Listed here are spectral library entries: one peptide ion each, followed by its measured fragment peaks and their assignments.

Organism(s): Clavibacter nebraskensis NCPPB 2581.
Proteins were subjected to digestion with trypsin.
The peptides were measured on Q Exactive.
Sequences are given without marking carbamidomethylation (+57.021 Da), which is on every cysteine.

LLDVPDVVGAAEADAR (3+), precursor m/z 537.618
199.180(2) "a2"
213.087(3) "internal PD"
227.174(1) "b2"
246.156(10) "y2"
269.100(9)
269.136(28)
291.044(100)
291.118(10)
291.156(5)
292.026(7)
293.172(1)
299.062(3)
301.069(1)
312.156(6) "internal DVP"
342.204(6) "b3"
361.184(2) "y3"
413.276(3) "a4"
432.220(9) "y4"
441.272(4) "b4"
494.263(3)
545.639(3)
561.265(24) "y5"
607.351(4)
632.302(36) "y6"
635.344(3) "b6-H2O"
653.354(18) "b6"
703.343(9) "y7"
713.732(5)
734.420(7) "b7-H2O"
752.416(17) "b7"
760.357(95) "y8"
859.436(11) "y9"
Assignment confidence: 0.99